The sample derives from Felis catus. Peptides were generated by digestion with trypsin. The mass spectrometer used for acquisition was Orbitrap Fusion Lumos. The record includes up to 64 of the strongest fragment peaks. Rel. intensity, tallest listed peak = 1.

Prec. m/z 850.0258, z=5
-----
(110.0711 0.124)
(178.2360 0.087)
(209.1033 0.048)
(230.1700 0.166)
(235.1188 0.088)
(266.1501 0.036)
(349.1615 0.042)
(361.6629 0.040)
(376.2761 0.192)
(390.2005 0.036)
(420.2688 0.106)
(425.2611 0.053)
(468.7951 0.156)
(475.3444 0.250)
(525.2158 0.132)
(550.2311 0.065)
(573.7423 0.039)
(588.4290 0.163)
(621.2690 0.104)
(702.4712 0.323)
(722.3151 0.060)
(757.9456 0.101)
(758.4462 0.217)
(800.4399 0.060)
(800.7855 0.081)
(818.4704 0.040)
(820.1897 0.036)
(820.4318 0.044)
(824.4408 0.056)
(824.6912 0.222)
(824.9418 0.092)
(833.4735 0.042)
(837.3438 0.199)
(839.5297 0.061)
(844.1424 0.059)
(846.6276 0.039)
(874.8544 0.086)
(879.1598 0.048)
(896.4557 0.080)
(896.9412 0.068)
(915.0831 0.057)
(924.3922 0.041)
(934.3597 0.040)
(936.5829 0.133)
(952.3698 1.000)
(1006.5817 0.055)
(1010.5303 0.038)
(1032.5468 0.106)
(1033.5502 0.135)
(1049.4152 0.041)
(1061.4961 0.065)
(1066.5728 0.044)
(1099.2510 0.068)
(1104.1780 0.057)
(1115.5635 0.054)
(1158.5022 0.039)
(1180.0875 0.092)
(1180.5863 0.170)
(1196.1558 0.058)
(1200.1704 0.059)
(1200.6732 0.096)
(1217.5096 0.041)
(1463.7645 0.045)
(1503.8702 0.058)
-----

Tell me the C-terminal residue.
K, that is, lysine.

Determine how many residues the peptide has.
It contains 30 residues.

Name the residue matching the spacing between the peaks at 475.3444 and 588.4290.
The difference is 113.0846, which corresponds to leucine or isoleucine (L/I), residue mass 113.0841.

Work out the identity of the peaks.
| m/z | ion |
|---|---|
| 110.0711 | imm. H |
| 209.1033 | internal-AH |
| 230.1700 | intact tag |
| 235.1188 | internal-PH |
| 266.1501 | internal-PPA |
| 349.1615 | internal-PHN |
| 376.2761 | y1 |
| 390.2005 | b1 |
| 420.2688 | y5^2+ |
| 468.7951 | y6^2+ |
| 475.3444 | y2 |
| 550.2311 | b2 |
| 588.4290 | y3 |
| 621.2690 | b3 |
| 702.4712 | y4 |
| 722.3151 | b4 |
| 833.4735 | y17^3+ |
| 837.3438 | b5 |
| 839.5297 | y5 |
| 846.6276 | parent-NH3^5+ |
| 874.8544 | b13^2+ |
| 879.1598 | y18^3+ |
| 915.0831 | b19^3+ |
| 924.3922 | b14^2+ |
| 934.3597 | b6-H2O |
| 936.5829 | y6 |
| 952.3698 | b6 |
| 1010.5303 | y21^3+ |
| 1049.4152 | b7 |
| 1066.5728 | y23^3+ |
| 1104.1780 | b24^3+ |
| 1200.1704 | y16^2+ |
| 1200.6732 | y16^2+ 13C |
| 1217.5096 | b9 |
| 1503.8702 | y11 |

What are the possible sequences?
#1 [TMT6plex]-C[Carbamidomethyl]C[Carbamidomethyl]ATDDPPAC[Carbamidomethyl]YAHVFDEFK[TMT6plex]PLVEEPHNLVK[TMT6plex] - secure

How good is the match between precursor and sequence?
Error in ppm: -0.4 (calculated m/z 850.0261).

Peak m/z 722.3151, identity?
m/z 722.3151 = b4; the first 4 residues (CCAT), charge 1+.